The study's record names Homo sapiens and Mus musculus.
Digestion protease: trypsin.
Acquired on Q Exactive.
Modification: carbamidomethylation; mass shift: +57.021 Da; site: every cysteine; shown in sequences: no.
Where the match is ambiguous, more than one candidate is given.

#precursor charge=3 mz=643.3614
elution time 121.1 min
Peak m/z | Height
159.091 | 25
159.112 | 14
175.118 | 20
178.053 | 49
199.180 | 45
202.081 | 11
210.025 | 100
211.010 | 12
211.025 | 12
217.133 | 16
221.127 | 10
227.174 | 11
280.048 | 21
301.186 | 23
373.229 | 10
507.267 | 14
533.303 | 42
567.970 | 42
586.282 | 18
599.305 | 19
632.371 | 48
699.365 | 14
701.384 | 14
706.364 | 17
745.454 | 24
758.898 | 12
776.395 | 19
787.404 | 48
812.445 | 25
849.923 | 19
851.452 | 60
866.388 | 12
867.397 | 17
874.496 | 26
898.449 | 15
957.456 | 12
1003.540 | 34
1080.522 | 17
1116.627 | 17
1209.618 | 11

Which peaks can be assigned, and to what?
- y1 +R, 175.118
- y4 +TKE, 533.303
- y5 +V, 632.371
- y6 +I, 745.454
- y6 2+, 373.229
- y7 +E, 874.496
- y8 +E, 1003.540
- y9 +L, 1116.627
- y12 2+ +GEV, 701.384
- y13 2+ +D, 758.898
- y14 2+ +G, 787.404
- y15 2+ +K, 851.452
- y15 3+, 567.970
- b2 +LI, 227.174
- b8, 812.445
- a2, 199.180

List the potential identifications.
LIKGDGEVLEEIVTKER 99%